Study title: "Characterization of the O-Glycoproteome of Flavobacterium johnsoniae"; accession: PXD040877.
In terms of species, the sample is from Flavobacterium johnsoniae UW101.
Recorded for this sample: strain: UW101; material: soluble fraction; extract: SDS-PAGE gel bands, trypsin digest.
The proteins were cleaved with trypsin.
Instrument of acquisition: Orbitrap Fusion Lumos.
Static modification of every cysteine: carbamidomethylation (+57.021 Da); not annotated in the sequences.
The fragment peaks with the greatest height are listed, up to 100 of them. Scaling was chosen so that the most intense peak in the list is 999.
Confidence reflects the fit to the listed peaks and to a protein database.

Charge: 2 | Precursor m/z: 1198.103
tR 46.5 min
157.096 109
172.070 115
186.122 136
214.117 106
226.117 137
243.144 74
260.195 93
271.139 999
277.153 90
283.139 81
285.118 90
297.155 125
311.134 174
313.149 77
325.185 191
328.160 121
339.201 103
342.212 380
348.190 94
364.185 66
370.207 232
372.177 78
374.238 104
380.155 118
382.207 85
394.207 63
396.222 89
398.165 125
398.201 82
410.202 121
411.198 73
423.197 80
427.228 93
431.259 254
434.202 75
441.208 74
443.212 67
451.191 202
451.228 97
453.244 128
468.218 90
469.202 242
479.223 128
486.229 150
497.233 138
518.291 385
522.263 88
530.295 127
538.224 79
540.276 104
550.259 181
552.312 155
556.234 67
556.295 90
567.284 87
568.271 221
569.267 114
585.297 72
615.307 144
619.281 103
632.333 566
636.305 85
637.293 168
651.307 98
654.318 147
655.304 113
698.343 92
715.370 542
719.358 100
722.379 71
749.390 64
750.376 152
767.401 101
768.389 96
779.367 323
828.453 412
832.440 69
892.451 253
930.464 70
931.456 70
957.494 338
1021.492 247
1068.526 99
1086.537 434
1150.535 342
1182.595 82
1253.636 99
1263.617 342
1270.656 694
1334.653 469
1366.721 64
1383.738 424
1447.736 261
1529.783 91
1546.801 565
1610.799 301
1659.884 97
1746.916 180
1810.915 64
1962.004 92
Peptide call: VGNVGSASIYLALEELM[Oxidation]NSGNLK (prob. 0.99)
Modifications: oxidation on M17
Formula: C103H171N27O36S
Calculated mass: 2394.2101 Da
Protein: 3-oxoacyl-[acyl-carrier-protein] synthase III protein DarB (darB, A5FKX6)
Taxon: Flavobacterium johnsoniae
Precursor neutral mass: 2394.191 Da
Order not shown by the fragments: V1-G2, S6-A7, S8-I9, L22-K23
Explained peaks:
m/z 157.096: b(2)
m/z 172.070: int GN
m/z 186.122: int NV-CO
m/z 214.117: int NV
m/z 243.144: a(3)
m/z 260.195: y(2)
m/z 271.139: b(3)
m/z 277.153: int IY
m/z 328.160: int GNVG
m/z 342.212: a(4)
m/z 348.190: int YLA
m/z 364.185: int SIY
m/z 370.207: b(4)
m/z 372.177: int LEE
m/z 374.238: y(3)
m/z 410.202: b(5)-NH3
m/z 427.228: b(5)
m/z 431.259: y(4)
m/z 443.212: int ALEE
m/z 497.233: b(6)-NH3
m/z 518.291: y(5)
m/z 567.284: b(7)-H2O
m/z 568.271: b(7)-NH3
m/z 585.297: b(7)
m/z 615.307: y(6)-NH3
m/z 632.333: y(6)
m/z 654.318: b(8)-H2O
m/z 655.304: b(8)-NH3
m/z 715.370: y(13)-H2O++
m/z 767.401: b(9)-H2O
m/z 768.389: b(9)-NH3
m/z 779.367: y(7)
m/z 828.453: y(8)-CH4SO
m/z 892.451: y(8)
m/z 930.464: b(10)-H2O
m/z 957.494: y(9)-CH4SO
m/z 1021.492: y(9)
m/z 1086.537: y(10)-CH4SO
m/z 1150.535: y(10)
m/z 1263.617: y(11)
m/z 1270.656: y(12)-CH4SO
m/z 1334.653: y(12)
m/z 1383.738: y(13)-CH4SO
m/z 1447.736: y(13)
m/z 1546.801: y(14)-CH4SO
m/z 1610.799: y(14)
m/z 1659.884: y(15)-CH4SO
m/z 1746.916: y(16)-CH4SO
m/z 1810.915: y(16)
m/z 1962.004: y(19)-CH4SO